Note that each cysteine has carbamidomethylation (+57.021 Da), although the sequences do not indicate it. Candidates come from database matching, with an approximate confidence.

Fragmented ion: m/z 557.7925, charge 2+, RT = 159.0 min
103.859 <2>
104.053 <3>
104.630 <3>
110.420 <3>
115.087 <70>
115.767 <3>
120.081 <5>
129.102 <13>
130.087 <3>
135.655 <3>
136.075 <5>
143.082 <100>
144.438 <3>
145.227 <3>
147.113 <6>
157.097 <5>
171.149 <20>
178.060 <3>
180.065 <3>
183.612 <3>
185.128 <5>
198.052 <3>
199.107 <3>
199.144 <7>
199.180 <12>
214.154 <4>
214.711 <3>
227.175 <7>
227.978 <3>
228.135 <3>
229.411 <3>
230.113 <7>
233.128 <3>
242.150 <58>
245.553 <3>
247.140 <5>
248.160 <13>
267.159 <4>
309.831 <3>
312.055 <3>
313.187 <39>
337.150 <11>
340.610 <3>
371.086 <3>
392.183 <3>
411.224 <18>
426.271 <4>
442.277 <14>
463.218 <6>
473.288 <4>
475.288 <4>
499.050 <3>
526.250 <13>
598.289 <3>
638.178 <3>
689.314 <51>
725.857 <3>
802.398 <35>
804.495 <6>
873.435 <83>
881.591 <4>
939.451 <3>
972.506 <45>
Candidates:
- [+43.0058]-VVAIYDYTK [99%]
Modified residues: carbamylation on the N-terminus | Cleavages seen: 8 of 8 | Order taken from the database: none
Fragment matches: 115.087 a1, 129.102 y1-H2O, 130.087 y1-NH3, 136.075 immonium Y, 143.082 b1, 147.113 y1, 185.128 internal AI, 214.154 a2, 242.150 b2, 248.160 y2, 313.187 b3, 392.183 internal IYD, 411.224 y3, 426.271 b4, 463.218 internal AIYD, 526.250 y4, 689.314 y5, 802.398 y6, 873.435 y7, 972.506 y8

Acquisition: organism=Homo sapiens. Sample conditions: material: cells; strain: 143B.TK- and its rho0 derivative (mixed); method: SILAC labelling, Q Exactive; silac mix: rho0 cells versus parental 143B.TK- cells. Proteolysis was carried out with trypsin. Fragmentation mode: HCD.